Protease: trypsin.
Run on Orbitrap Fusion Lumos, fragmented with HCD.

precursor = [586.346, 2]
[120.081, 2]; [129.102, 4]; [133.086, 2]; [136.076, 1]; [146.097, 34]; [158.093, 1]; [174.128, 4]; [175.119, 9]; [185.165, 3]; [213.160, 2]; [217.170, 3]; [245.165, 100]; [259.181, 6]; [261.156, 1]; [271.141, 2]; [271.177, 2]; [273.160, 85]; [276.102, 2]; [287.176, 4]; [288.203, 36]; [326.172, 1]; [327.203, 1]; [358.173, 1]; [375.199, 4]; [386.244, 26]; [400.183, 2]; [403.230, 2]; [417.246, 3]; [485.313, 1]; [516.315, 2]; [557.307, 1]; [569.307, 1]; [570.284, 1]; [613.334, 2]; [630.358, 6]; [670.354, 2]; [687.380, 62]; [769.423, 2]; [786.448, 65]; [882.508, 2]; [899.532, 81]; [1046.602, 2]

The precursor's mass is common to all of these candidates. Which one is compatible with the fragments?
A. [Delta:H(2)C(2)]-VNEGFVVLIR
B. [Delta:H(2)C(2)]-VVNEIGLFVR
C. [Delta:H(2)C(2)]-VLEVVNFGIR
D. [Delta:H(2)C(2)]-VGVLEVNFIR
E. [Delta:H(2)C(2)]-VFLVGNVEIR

Choice E, [Delta:H(2)C(2)]-VFLVGNVEIR. The counts of b and y ions that match are 3 for A, 3 for B, 3 for C, 3 for D and 12 for E.

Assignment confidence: 0.85
Assignments:
120.08 immonium F
158.09 y1-NH3
175.12 y1
185.17 LV-CO internal
213.16 LV internal
245.17 a2
271.14 VGN internal
271.18 y2-NH3
273.16 b2
288.20 y2
386.24 b3
400.18 GNVE internal
417.25 y3
485.31 b4
516.32 y4
613.33 y5-NH3
630.36 y5
670.35 y6-NH3
687.38 y6
769.42 y7-NH3
786.45 y7
882.51 y8-NH3
899.53 y8
1046.60 y9